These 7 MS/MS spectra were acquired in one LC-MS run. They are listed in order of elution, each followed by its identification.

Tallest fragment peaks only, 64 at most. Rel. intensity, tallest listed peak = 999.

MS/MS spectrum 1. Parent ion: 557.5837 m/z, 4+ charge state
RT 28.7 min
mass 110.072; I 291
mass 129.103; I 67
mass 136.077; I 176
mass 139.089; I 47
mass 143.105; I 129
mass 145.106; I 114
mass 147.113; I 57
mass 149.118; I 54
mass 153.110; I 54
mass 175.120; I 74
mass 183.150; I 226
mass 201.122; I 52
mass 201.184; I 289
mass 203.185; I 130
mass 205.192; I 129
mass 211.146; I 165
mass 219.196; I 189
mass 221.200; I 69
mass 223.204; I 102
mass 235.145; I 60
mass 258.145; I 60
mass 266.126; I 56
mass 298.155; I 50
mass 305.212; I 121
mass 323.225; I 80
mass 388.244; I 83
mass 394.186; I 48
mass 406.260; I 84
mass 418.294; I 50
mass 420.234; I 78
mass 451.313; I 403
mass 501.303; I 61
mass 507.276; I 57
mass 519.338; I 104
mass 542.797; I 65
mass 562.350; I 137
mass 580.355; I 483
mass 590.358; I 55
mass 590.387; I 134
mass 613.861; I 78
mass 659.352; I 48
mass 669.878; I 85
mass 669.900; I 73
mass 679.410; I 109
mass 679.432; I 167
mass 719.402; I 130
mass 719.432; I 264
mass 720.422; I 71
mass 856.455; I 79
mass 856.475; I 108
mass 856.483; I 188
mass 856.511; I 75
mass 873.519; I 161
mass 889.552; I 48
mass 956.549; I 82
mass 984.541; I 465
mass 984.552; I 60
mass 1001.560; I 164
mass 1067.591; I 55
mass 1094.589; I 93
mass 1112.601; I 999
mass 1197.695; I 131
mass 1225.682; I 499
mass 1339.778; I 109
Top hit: [iTRAQ8plex]-TLAEHQQLIPLVEK[iTRAQ8plex]
Reliability: very high, 99%
Annotation: y1 +K[iTRAQ8plex] at 451.313; y2 +E at 580.355; y3 +V at 679.432; y5 +PL at 889.552; b1 +[iTRAQ8plex]-T at 406.260; b2 +L at 519.338; b3 +A at 590.387; b4 +E at 719.432; b5 +H at 856.483; b6 +Q at 984.541; b7 +Q at 1112.601; b8 +L at 1225.682; b9++ +I at 669.878; y2-H2O at 562.350; y4-NH3++ at 388.244; b7-H2O at 1094.589; a6 at 956.549; a8 at 1197.695; internal IP-CO at 183.150; internal IP at 211.146; internal HQ at 266.126; imm(H) at 110.072; cleaved tag at 305.212

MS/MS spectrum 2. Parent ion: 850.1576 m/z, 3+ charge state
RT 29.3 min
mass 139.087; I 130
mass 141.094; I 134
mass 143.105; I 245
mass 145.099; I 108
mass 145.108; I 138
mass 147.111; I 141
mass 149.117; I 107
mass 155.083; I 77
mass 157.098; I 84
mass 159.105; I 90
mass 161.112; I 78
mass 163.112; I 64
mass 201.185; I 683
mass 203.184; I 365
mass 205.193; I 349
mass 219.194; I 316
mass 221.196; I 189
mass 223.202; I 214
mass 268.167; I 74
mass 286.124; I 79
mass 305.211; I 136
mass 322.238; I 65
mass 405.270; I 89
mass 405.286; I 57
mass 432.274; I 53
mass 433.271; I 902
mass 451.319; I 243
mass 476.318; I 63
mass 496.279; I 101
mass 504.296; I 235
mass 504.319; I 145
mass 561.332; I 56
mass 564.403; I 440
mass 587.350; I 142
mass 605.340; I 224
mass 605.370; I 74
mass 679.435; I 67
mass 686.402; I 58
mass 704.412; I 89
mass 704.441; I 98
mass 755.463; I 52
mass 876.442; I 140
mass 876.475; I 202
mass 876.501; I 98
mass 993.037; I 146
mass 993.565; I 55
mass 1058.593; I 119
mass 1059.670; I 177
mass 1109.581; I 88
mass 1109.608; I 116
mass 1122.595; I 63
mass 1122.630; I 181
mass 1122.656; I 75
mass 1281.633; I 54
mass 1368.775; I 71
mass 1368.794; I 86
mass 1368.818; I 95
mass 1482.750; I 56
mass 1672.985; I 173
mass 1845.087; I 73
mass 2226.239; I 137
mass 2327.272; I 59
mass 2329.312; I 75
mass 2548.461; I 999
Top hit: [iTRAQ8plex]-QATVGDINTERPGLLDLK[iTRAQ8plex]
Reliability: high, 90%
Annotation: y1 +K[iTRAQ8plex] at 451.319; y2 +L at 564.403; y3 +D at 679.435; y7 at 1059.670; y12 at 1672.985; y17++ at 1058.593; b1 +[iTRAQ8plex]-Q at 433.271; b6 at 876.475; b16++ at 993.037; b3-H2O at 587.350; a1 at 405.270; a2 at 476.318; prec at 2548.461; internal PGL at 268.167; internal PGLLD at 496.279; cleaved tag at 305.211

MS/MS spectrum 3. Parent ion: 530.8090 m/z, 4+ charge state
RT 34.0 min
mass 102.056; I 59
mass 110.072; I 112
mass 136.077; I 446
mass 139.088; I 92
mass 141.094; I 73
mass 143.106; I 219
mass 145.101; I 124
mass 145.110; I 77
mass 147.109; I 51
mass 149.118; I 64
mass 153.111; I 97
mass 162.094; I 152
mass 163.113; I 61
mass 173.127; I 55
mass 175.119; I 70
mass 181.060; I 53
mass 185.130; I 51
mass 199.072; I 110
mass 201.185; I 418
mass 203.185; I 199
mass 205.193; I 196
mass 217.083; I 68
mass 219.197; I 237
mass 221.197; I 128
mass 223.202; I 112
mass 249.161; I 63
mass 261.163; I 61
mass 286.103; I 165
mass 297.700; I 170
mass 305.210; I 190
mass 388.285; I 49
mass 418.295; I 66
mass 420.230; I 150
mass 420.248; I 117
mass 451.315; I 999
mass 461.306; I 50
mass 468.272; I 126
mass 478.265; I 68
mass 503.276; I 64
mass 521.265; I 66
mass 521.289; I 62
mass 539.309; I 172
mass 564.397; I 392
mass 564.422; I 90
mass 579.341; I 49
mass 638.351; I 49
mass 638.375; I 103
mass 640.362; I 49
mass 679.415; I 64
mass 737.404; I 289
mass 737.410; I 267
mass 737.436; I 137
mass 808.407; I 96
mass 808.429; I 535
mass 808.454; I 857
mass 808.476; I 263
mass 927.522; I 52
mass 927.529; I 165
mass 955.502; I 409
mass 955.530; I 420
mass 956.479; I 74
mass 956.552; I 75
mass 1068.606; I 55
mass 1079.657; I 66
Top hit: [iTRAQ8plex]-TSLMAFLRQMSVK[iTRAQ8plex]
Reliability: high, 90%
Annotation: y1 +K[iTRAQ8plex] at 451.315; b4 at 737.410; b5 +A at 808.454; b6 +F at 955.530; b7 +L at 1068.606; a6 at 927.529; cleaved tag at 305.210

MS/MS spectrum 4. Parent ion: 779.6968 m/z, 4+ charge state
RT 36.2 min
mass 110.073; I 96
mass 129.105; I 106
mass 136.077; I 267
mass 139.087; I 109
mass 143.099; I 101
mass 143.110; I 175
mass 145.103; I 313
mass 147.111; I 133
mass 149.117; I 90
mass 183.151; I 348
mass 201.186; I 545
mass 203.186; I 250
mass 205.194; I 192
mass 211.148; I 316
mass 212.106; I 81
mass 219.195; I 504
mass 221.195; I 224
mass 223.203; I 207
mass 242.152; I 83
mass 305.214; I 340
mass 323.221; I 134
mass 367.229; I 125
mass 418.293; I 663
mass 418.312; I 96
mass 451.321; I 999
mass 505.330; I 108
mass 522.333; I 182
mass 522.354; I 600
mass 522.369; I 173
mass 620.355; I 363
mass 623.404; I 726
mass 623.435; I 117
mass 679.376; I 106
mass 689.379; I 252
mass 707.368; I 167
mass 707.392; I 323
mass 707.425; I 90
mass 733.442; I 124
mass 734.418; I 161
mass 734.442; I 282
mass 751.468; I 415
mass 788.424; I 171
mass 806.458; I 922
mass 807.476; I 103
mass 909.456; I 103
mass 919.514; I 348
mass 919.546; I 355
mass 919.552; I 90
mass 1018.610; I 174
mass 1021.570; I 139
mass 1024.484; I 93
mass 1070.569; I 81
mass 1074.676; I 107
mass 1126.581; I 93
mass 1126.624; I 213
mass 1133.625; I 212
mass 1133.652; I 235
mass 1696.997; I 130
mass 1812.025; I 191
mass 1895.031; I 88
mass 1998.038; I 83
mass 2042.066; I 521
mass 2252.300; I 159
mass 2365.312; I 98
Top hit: [iTRAQ8plex]-ISDSVLVDMK[iTRAQ8plex]DTEPLIQTAK[iTRAQ8plex]
Reliability: very high, 99%
Annotation: y1 +K[iTRAQ8plex] at 451.321; y2 +A at 522.354; y3 +T at 623.404; y4 +Q at 751.468; y7 +PLI at 1074.676; b1 +[iTRAQ8plex]-I at 418.293; b2 +S at 505.330; b3 +D at 620.355; b4 +S at 707.392; b5 +V at 806.458; b6 +L at 919.546; b7 +V at 1018.610; b8 +D at 1133.625; b10 +MK[iTRAQ8plex] at 1696.997; b11 +D at 1812.025; b13 +TE at 2042.066; b13++ at 1021.570; b15++ +PL at 1126.624; b16 +I at 2365.312; y4-H2O at 733.442; y4-NH3 at 734.442; y4-H2O++ at 367.229; b4-H2O at 689.379; b12-H2O at 1895.031; internal IQ at 242.152; internal DMK[iTRAQ8plex] at 679.376; cleaved tag at 305.214

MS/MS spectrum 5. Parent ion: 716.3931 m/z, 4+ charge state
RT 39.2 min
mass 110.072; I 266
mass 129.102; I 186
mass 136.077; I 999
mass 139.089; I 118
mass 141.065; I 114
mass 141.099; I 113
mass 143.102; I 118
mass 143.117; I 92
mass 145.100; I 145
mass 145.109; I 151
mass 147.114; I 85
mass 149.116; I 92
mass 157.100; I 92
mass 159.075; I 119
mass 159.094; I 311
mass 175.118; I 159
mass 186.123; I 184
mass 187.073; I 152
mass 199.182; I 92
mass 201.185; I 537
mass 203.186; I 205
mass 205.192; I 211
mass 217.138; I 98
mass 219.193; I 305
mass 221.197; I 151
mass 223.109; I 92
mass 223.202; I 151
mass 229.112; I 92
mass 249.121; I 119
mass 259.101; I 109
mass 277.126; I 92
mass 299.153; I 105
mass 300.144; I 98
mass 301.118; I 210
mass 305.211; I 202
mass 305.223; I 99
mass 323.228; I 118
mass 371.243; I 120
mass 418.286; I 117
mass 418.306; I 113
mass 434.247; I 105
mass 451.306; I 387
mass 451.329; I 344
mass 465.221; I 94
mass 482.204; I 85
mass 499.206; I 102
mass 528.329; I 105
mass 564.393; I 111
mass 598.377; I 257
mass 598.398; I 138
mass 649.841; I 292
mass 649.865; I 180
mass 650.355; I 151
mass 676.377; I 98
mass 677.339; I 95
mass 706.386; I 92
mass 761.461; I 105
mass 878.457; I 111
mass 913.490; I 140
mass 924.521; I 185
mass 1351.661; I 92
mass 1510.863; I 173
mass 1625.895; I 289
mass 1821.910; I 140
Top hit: [iTRAQ8plex]-ETK[iTRAQ8plex]DTDIVDEAIYYFK[iTRAQ8plex]
Reliability: very high, 99%
Annotation: y1 +K[iTRAQ8plex] at 451.329; y2 +F at 598.377; y3 +Y at 761.461; y4 +Y at 924.521; b1 +[iTRAQ8plex]-E at 434.247; b6++ at 649.865; b7++ +I at 706.386; b8 +V at 1510.863; b9 +D at 1625.895; b11++ +EA at 913.490; imm(Y) at 136.077

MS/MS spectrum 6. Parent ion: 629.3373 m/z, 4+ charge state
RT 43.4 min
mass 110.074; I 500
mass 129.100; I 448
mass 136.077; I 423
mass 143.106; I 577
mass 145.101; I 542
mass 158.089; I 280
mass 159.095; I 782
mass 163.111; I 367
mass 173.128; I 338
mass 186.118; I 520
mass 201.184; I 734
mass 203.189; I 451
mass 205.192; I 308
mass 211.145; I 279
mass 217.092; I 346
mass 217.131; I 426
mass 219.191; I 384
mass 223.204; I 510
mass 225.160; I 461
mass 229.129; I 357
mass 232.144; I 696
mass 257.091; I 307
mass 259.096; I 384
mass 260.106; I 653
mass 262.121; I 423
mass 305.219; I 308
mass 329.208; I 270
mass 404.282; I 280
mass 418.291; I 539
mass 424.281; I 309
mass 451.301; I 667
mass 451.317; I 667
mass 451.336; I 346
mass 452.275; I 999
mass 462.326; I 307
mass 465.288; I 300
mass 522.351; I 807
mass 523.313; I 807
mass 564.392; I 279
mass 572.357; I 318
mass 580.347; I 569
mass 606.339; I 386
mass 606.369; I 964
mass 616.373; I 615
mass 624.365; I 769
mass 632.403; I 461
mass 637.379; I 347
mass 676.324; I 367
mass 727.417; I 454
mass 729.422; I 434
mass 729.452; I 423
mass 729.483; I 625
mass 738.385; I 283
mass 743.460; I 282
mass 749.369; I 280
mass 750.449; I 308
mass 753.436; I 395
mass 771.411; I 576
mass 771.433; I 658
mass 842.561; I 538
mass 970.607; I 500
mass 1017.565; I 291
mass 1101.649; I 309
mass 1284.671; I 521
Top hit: [iTRAQ8plex]-FATFVFNVFDENK[iTRAQ8plex]DGR
Reliability: high, 90%
Annotation: y2 +GR at 232.144; y8 at 1284.671; y10++ +NV at 749.369; b1 +[iTRAQ8plex]-F at 452.275; b2 +A at 523.313; b3 +T at 624.365; b4 +F at 771.433; b6 +VF at 1017.565; y1-NH3 at 158.089; b4-H2O at 753.436; a1 at 424.281

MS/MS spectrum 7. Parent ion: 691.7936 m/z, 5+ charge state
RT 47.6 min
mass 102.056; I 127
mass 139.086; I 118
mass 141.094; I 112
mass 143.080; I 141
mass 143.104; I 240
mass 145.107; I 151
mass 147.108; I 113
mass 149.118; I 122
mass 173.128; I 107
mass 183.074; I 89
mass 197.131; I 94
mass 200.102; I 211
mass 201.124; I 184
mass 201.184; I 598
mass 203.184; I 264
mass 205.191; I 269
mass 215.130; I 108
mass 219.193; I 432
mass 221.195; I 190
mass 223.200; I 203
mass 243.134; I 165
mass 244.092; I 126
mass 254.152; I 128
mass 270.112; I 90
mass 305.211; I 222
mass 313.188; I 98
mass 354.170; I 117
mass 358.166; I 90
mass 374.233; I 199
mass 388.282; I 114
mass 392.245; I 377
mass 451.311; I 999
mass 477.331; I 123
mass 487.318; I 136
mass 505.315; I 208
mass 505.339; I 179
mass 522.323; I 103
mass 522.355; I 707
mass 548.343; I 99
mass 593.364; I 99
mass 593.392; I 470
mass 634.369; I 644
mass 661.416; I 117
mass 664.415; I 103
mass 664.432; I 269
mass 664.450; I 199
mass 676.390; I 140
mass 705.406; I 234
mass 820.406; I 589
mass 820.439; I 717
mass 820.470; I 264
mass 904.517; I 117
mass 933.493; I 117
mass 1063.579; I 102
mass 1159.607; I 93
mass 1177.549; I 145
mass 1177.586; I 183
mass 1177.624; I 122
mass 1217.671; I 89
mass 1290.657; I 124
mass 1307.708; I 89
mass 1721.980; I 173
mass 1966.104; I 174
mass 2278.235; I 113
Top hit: [iTRAQ8plex]-SLEADLEDLK[iTRAQ8plex]DQIAQLEASLAAAK[iTRAQ8plex]
Reliability: high, 90%
Annotation: y1 +K[iTRAQ8plex] at 451.311; y2 +A at 522.355; y3 +A at 593.392; y4 +A at 664.432; b1 +[iTRAQ8plex]-S at 392.245; b3 +LE at 634.369; b4 +A at 705.406; b5 +D at 820.439; b8 +LED at 1177.586; b9 +L at 1290.657; b15 at 2278.235; b2-H2O at 487.318; a2 at 477.331; internal QIA at 313.188; internal DLK[iTRAQ8plex] at 661.416; internal K[iTRAQ8plex]DQ at 676.390; imm(E) at 102.056; cleaved tag at 305.211

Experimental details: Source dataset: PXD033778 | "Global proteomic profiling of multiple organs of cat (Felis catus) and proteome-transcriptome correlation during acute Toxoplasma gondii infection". This sample is of Felis catus origin. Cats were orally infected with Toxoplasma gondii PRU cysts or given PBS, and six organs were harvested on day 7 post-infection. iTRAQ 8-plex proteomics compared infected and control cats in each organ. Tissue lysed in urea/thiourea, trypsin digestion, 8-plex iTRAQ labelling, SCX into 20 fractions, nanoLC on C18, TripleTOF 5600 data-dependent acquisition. Experimental condition: time: 7 days post-infection. Digestion of the proteins employed trypsin. MS/MS acquired on TripleTOF 5600.